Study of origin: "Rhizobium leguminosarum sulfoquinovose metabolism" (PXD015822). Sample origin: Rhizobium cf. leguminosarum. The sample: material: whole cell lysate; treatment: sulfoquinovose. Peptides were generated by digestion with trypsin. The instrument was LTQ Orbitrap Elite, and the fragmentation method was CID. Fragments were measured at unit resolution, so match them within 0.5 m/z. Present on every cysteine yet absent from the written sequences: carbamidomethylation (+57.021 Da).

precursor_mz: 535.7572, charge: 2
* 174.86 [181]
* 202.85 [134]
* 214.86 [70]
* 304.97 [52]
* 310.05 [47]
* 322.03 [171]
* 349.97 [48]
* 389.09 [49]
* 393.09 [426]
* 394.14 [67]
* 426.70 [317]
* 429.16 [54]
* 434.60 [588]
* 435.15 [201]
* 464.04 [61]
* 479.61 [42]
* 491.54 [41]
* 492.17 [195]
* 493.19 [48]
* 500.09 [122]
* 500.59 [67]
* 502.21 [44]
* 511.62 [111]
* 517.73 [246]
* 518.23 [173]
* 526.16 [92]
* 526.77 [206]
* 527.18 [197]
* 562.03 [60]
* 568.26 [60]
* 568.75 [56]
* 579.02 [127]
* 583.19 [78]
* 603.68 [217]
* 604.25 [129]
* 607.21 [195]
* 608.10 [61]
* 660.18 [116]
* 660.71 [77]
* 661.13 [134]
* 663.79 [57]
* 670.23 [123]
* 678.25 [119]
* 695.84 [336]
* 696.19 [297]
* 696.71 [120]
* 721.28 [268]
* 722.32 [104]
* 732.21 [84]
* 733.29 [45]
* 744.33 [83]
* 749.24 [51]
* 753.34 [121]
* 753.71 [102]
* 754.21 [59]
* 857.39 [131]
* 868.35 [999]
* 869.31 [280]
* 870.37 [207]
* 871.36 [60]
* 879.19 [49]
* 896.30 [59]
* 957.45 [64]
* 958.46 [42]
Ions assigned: {"393.09": "y3", "492.17": "y4", "607.21": "y5", "721.28": "y6", "868.35": "y7", "434.60": "y7++", "500.09": "y8++", "202.85": "b2", "349.97": "b3", "464.04": "b4", "579.02": "b5", "678.25": "b6", "749.24": "b7", "896.30": "b8", "304.97": "y2-NH3", "562.03": "b5-NH3", "660.18": "b6-H2O", "661.13": "b6-NH3", "732.21": "b7-NH3", "879.19": "b8-NH3", "174.86": "y1 or a2", "322.03": "y2 or a3", "526.77": "precursor-H2O++", "394.14": "y3 isotope", "493.19": "y4 isotope", "608.10": "y5 isotope", "722.32": "y6 isotope", "733.29": "b7-NH3 isotope", "869.31": "y7 isotope"}
Best candidate: AMFNDVAFR, 99%
Elemental formula: C48H71N13O13S | Precursor mass error: -1.5 ppm | Explained intensity: 55% | Bonds covered: 8 of 8 | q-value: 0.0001 | Observed mass: 1069.500 Da